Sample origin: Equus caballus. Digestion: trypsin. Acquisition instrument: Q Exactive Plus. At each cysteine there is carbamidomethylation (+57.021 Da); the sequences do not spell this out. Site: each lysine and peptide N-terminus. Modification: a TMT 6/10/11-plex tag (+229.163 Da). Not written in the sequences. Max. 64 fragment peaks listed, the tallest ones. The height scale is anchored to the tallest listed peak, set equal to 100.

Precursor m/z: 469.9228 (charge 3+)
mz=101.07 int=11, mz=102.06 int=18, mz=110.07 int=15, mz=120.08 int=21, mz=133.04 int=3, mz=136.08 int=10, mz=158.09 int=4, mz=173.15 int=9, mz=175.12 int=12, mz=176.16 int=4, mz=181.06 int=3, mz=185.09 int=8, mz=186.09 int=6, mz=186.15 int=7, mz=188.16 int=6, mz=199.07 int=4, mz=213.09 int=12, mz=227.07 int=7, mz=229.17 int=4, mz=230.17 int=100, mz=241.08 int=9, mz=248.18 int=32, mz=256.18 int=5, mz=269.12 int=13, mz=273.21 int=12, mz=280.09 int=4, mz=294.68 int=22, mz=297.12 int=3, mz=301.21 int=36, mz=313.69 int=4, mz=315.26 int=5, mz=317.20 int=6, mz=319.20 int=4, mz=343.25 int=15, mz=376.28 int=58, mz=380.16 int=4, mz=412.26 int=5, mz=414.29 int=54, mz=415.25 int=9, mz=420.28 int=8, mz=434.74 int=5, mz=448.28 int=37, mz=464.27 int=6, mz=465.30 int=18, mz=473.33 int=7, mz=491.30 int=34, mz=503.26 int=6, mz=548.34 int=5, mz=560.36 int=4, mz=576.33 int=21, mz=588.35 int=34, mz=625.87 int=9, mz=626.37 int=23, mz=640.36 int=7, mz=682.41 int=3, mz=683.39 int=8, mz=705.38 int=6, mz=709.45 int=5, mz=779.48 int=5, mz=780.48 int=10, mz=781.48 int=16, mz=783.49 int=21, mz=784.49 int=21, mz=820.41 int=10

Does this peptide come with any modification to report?
The answer is no.

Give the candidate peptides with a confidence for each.
AFQEDPDK
Probability: 0.99

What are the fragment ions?
m/z 101.07: imm(Q)
m/z 102.06: imm(E)
m/z 120.08: imm(F)
m/z 230.17: whole tag
m/z 273.21: a1
m/z 294.68: y3^2
m/z 301.21: b1
m/z 376.28: y1
m/z 420.28: a2
m/z 448.28: b2
m/z 491.30: y2
m/z 548.34: a3
m/z 576.33: b3
m/z 588.35: y3
m/z 705.38: b4
m/z 820.41: b5

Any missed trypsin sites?
No missed cleavages.